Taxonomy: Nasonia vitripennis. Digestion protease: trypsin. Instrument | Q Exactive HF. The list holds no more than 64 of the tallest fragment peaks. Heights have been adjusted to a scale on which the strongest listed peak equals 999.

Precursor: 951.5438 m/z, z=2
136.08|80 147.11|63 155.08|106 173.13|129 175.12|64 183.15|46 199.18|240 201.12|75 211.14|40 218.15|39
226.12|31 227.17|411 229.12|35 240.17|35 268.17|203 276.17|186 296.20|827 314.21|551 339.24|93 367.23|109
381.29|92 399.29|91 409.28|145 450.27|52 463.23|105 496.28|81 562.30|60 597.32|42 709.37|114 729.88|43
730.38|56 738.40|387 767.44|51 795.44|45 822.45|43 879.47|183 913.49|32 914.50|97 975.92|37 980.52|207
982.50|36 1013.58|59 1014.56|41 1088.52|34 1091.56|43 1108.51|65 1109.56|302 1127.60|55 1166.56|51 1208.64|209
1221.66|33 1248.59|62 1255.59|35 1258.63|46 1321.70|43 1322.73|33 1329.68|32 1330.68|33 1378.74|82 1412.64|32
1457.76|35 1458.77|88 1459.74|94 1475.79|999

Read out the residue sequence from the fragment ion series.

From precursor m/z 951.5438 and charge 2+, the neutral mass comes to 1901.073 Da.

y series, read from the C-terminus, starting from water plus a proton (19.018):
y1 147.11: +128.09 = K
y2 218.15: +71.04 = A
y4 463.23: +245.08 = a gap consistent with M + N
y5 562.30: +99.07 = V
y6 709.37: +147.07 = F
y7 822.45: +113.08 = L/I
y8 879.47: +57.02 = G
y9 980.52: +101.05 = T
y10 1109.56: +129.04 = E
y11 1208.64: +99.08 = V
y13 1378.74: +170.10 = a gap consistent with A + V, or G + L/I
y14 1475.79: +97.05 = P
How far from the last y ion to MH+? 426.29 = a gap that this step does not resolve

The b series is read from the N-terminus and starts from a proton (1.007):
b2 227.17: +226.16 = a gap consistent with L/I + L/I
b3 314.21: +87.04 = S

Given the precursor mass, the b ion at 314.21 and the y ion at 1475.79 break bonds that are 113.09 apart: L/I

Partial sequence: [226.16 Da]SLP[170.10 Da]VETGLFV[245.08 Da]AK. L is written for L/I.

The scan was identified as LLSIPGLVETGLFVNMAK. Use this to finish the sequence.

LL weighs 226.168, for the gap of 226.16.
GL weighs 170.106, for the gap of 170.10.
NM weighs 245.083, for the gap of 245.08.
The whole peptide comes to 1901.070 Da, against 1901.073 measured.

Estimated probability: 0.99
Labelled peaks: 147.11 (y1), 218.15 (y2), 463.23 (y4), 562.30 (y5), 709.37 (y6), 822.45 (y7), 879.47 (y8), 980.52 (y9), 1109.56 (y10), 1208.64 (y11), 1378.74 (y13), 1475.79 (y14), 738.40 (y14++), 227.17 (b2), 314.21 (b3), 201.12 (y2-NH3), 1091.56 (y10-H2O), 1458.77 (y14-NH3), 729.88 (y14-NH3++), 296.20 (b3-H2O), 409.28 (b4-H2O), 199.18 (a2), 155.08 (int(PG)), 183.15 (int(IP-CO)), 211.14 (int(IP)), 229.12 (int(VE)), 268.17 (int(IPG)), 367.23 (int(PGLV)), 496.28 (int(PGLVE)), 597.32 (int(PGLVET)), 730.38 (y14-NH3++ isotope)